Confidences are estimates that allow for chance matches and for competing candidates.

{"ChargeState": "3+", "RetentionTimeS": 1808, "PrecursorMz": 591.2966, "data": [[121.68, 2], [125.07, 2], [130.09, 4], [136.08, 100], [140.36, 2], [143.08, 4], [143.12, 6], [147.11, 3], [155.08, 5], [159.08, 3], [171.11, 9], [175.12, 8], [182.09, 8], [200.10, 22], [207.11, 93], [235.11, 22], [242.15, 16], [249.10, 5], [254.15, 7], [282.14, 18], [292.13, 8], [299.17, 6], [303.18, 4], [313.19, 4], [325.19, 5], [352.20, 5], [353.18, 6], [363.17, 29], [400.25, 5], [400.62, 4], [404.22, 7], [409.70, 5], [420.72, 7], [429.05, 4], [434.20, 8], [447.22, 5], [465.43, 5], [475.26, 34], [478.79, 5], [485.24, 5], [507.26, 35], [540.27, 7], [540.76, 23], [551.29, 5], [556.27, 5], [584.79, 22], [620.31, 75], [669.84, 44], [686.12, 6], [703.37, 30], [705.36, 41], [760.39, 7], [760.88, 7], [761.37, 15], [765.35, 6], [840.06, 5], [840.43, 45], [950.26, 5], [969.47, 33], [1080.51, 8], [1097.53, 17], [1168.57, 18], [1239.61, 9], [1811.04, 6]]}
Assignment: AYQAVAAQEHLDATQR
How sure: very high, 99%
Chemical formula: C75H118N24O26
Calculated mass: 1770.8649 Da
Precursor error: +1.7 ppm
Share of listed intensity explained: 80%
Neutral mass: 1770.868 Da
Stretches of unproven order: A1-Y2, L11-D12
Assignments: y1 175.12, y2 303.18, y3 404.22, y4 475.26, y6 703.37, y7 840.43, y7++ 420.72, y8 969.47, y8++ 485.24, y9 1097.53, y10 1168.57, y10++ 584.79, y11 1239.61, y11++ 620.31, y12++ 669.84, y13++ 705.36, b2 235.11, b3 363.17, b4 434.20, y9-NH3 1080.51, y9-H2O++ 540.27, y9-NH3++ 540.76, y14-H2O++ 760.39, y14-NH3++ 760.88, a2 207.11, internal AA 143.08, internal AV-CO 143.12, internal AV 171.11, internal QA 200.10, internal AVA 242.15, internal YQ 292.13, internal QAV 299.17, internal AVAA 313.19, immonium Y 136.08

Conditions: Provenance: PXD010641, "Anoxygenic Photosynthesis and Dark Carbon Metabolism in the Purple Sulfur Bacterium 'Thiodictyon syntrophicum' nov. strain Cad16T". Material from Candidatus Thiodictyon syntrophicum str. Cad16 was analysed. Recorded for this sample: strain: Cad16T; genome: GCA_002813775.1; material: cells from in situ dialysis bag culture; medium: autotrophic Pfennig's medium II; setting: Lake Cadagno chemocline, in situ. Digestion enzyme: trypsin. The mass spectrometer used was Q Exactive, with HCD as the fragmentation method.